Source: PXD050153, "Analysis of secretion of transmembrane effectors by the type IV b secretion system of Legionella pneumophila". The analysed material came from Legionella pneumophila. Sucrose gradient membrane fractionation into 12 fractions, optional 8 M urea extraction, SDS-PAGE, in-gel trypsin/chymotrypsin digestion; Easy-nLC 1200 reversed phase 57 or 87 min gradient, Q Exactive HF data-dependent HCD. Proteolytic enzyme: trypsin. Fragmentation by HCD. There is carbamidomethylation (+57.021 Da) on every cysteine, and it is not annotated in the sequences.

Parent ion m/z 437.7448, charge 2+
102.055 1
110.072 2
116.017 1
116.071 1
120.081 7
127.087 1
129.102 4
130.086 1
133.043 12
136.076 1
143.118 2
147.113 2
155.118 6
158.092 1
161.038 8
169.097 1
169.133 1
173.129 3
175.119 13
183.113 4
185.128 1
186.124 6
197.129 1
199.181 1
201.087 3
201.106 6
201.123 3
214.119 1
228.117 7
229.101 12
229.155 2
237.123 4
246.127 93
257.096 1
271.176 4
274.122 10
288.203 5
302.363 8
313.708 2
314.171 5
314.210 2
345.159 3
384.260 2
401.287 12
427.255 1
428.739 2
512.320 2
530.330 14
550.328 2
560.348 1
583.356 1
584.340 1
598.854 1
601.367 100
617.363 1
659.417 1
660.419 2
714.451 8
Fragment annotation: y1+ (175.119) | y2+ (288.203) | y3+ (401.287) | y4+ (530.330) | y5+ (601.367) | b2+ (274.122) | b3+ (345.159) | y1-NH3+ (158.092) | y2-NH3+ (271.176) | y3-NH3+ (384.260) | y4-H2O+ (512.320) | y5-H2O+ (583.356) | y5-NH3+ (584.340) | a2+ (246.127) | p-H2O++ (428.739) | AE internal (201.087) | AEL internal (314.171) | AELL internal (427.255) | E immonium (102.055) | C(cam) immonium (133.043)
What it could be:
  LCAELLR (prob. 0.90)
  CLAELLR (prob. 0.05)
Mass error: +0.9 ppm
Explained intensity: 71%
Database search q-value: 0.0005
Protein match: GTPase Era (era, A0AAN5T060)
Peptide ends: one end was not made by the enzyme
Order not shown by the fragments: L1-C2